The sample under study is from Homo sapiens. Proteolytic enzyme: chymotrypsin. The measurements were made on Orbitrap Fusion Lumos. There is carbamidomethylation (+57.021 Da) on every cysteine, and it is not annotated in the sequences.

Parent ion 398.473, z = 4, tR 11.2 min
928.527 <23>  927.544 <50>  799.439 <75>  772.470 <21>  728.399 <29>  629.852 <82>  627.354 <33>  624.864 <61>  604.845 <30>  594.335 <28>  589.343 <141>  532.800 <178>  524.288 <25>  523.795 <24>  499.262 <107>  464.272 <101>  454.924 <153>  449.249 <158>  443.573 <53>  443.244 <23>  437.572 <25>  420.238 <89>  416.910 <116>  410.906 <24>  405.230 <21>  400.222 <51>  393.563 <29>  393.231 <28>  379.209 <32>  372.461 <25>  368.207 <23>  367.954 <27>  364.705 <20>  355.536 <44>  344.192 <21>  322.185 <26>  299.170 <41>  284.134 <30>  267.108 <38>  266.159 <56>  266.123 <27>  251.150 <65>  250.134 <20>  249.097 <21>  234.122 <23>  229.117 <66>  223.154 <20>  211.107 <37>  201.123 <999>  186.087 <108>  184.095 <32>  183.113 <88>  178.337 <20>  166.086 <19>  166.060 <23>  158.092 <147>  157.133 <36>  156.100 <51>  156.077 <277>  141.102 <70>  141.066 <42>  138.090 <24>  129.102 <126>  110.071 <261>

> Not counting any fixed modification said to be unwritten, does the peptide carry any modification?
No reportable modification.

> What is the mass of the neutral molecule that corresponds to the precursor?
The expression (m/z − 1.00728) × 4 evaluates to 1589.863 Da.

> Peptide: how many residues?
Residues: 14.

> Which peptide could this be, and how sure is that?
- DLNALHKATKSKQH, 99%

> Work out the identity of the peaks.
a2 (201.123), y1 (156.077), H immonium (110.071), y9++ (532.800), y12+++ (454.924), internal NA-CO (158.092), y10++ (589.343), y11+++ (416.910), internal NA (186.087), y4 (499.262), y8++ (464.272), y7 (799.439), b2 (229.117), internal LH (251.150), y11++ (624.864), internal HK (266.159), y7++ (400.222), y8 (927.544), y9+++ (355.536), internal LNA (299.170), y2-NH3 (267.108), b2-H2O (211.107), y5 (627.354), y2 (284.134), y10+++ isotope (393.563), y6 (728.399), y10+++ (393.231), y2-H2O (266.123), internal ALH (322.185), y9-NH3++ (524.288), y9-H2O++ (523.795), internal SKQ (344.192), internal LH-CO (223.154), y6++ (364.705), y4++ (250.134)